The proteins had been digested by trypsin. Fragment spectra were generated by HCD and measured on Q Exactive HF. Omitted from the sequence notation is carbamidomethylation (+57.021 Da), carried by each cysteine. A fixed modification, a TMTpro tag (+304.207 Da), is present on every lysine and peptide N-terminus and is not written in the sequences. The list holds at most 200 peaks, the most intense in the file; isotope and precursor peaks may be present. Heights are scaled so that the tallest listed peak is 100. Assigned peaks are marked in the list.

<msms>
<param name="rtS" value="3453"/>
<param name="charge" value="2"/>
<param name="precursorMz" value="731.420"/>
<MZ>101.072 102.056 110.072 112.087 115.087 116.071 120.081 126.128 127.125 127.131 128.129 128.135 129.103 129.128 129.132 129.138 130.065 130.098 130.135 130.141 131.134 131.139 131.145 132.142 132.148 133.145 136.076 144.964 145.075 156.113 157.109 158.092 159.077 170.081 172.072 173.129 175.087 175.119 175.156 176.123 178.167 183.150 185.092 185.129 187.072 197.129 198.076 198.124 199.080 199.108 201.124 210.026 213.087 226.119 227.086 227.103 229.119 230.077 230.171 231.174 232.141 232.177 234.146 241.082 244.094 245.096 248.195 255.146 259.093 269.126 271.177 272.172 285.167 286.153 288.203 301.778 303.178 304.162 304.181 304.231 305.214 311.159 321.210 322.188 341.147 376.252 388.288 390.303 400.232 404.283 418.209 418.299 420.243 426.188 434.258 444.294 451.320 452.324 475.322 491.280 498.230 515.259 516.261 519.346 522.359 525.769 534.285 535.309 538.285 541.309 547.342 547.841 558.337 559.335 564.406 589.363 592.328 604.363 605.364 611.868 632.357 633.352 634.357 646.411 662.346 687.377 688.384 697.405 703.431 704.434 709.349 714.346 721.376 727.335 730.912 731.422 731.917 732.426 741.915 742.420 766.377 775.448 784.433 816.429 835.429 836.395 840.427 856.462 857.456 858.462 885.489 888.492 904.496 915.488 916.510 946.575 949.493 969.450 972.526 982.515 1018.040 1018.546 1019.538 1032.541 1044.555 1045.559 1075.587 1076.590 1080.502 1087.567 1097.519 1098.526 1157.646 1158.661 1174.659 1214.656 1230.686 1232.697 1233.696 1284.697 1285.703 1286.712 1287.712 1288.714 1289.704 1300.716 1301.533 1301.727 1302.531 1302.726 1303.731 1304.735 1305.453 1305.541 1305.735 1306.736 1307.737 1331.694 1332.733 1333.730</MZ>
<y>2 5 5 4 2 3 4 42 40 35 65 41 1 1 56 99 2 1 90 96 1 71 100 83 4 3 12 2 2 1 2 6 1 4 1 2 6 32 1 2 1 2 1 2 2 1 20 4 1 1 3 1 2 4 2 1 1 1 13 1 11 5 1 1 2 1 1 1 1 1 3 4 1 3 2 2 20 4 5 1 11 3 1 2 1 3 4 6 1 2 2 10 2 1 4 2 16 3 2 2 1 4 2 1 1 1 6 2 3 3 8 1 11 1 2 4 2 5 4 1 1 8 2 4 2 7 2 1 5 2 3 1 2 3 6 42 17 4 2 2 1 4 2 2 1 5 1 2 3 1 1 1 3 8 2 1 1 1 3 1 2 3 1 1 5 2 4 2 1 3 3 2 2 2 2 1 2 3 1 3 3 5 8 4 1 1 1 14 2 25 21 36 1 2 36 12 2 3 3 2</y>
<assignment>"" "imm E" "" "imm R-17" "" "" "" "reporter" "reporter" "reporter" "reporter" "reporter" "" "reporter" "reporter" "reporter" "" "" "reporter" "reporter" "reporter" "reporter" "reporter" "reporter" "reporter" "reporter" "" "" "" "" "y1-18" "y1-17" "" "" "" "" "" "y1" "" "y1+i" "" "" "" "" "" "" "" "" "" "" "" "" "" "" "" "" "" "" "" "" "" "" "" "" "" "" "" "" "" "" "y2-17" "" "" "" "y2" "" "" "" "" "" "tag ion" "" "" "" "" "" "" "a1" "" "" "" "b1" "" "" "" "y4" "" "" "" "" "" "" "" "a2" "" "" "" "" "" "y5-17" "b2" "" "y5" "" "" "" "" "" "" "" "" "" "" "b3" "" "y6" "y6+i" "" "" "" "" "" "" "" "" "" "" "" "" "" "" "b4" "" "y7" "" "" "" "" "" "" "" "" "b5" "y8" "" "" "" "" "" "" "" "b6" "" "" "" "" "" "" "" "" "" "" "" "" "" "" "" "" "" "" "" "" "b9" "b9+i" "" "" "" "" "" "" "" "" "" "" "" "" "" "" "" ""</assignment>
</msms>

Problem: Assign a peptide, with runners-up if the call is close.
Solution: IEVEENGVLR (probable)

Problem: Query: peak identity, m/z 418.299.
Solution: The ion b1 accounts for m/z 418.299: the first residue (I), charge 1+.